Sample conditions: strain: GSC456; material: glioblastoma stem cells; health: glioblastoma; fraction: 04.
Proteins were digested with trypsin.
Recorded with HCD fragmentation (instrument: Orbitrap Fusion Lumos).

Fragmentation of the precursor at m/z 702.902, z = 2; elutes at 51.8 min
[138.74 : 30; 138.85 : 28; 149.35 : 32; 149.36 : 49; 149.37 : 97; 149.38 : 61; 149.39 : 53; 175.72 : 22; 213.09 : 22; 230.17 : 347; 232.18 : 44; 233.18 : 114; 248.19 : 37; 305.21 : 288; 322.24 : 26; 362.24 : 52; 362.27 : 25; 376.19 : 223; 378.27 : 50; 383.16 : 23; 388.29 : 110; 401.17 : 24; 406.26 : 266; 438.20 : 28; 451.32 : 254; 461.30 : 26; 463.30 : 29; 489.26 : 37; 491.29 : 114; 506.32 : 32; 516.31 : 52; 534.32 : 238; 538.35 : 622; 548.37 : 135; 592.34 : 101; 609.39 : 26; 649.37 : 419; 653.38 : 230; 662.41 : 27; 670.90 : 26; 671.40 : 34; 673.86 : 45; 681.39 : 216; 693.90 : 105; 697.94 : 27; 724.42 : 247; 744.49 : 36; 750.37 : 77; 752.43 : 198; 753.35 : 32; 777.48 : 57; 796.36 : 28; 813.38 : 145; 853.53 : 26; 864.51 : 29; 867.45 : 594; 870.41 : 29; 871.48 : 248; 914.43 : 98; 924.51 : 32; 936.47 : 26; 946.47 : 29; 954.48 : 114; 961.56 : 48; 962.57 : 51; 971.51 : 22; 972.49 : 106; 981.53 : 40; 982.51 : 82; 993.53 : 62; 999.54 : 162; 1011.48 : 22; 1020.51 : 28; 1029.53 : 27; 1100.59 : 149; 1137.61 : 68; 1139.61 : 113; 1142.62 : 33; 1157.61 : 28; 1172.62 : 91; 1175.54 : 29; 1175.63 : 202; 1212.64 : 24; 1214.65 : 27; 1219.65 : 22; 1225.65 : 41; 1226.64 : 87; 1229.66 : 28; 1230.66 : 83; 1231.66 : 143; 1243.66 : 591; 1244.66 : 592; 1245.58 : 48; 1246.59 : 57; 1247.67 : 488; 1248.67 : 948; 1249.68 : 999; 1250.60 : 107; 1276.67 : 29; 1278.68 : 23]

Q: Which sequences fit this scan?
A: [+304.2071]-TQFADSK[+304.2071]
Certainty: near certain, 99%

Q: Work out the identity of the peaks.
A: 305.21 -> cleaved tag | 378.27 -> a1 | 406.26 -> b1 | 451.32 -> y1 | 506.32 -> a2 | 516.31 -> b2-18 | 534.32 -> b2 | 538.35 -> y2 | 653.38 -> y3 | 681.39 -> b3 | 693.90 -> p-18^2+ | 724.42 -> y4 | 752.43 -> b4 | 867.45 -> b5 | 871.48 -> y5 | 936.47 -> b6-18 | 954.48 -> b6 | 981.53 -> y6-18 | 982.51 -> y6-17 | 999.54 -> y6

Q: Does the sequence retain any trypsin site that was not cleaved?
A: There are none.

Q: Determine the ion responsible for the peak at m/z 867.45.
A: Ion b5 is the peak at m/z 867.45: the first 5 residues (TQFAD), charge 1+.

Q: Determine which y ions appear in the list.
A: y1, y2, y3, y4, y5 and y6.